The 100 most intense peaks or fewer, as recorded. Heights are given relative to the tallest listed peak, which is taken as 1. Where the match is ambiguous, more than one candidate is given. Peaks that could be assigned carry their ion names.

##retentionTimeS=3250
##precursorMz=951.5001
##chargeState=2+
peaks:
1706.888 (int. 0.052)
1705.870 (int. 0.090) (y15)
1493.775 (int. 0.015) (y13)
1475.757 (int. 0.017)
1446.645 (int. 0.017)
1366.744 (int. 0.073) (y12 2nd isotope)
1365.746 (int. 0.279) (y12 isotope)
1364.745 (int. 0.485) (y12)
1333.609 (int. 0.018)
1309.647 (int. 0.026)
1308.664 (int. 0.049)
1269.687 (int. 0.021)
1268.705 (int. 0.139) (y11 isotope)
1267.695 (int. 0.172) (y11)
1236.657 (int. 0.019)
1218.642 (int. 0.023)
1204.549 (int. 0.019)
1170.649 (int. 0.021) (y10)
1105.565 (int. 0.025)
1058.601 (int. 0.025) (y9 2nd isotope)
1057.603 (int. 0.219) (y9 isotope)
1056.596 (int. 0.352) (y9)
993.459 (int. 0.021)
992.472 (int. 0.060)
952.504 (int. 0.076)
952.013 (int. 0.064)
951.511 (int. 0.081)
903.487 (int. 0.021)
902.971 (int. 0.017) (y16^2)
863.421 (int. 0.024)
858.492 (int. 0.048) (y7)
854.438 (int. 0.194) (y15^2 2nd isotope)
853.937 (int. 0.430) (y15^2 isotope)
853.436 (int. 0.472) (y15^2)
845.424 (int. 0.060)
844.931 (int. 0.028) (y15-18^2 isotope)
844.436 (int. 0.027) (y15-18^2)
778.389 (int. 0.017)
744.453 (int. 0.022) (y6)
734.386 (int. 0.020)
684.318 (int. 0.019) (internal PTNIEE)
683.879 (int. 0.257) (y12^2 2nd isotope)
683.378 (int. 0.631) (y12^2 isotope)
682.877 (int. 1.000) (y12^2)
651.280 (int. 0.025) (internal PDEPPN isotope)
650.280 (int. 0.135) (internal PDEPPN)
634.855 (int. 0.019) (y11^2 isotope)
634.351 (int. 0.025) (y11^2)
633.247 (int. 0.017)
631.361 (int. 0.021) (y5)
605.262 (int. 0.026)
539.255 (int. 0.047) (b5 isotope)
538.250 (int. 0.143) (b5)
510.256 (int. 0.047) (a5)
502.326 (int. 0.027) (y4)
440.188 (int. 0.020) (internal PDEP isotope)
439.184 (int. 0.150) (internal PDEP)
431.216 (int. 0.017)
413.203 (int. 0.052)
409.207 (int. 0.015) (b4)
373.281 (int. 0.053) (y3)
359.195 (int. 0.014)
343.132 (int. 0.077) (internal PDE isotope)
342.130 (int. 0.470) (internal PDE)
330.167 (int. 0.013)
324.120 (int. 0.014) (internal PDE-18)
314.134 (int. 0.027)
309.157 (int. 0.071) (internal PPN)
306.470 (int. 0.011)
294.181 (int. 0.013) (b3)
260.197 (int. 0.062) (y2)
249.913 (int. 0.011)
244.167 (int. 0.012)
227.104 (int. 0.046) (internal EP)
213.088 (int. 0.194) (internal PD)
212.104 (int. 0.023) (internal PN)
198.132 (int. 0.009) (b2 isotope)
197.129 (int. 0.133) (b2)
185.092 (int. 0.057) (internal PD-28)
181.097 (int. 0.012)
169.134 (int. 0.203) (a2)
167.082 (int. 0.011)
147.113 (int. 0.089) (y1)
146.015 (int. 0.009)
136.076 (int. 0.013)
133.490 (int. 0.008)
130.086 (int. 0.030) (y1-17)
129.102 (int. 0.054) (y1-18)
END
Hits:
1) PVPDEPPNPTNIEEILK | 99%
PTMs: none; Mass error: +3.9 ppm; Matched intensity: 88%; Cleavages seen: 15 of 16; Species: Homo sapiens; Neutral mass: 1900.986 Da; Stretches of unproven order: P9-T10

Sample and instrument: Origin (species): Homo sapiens. The digestion used trypsin. MS/MS fragmentation: HCD.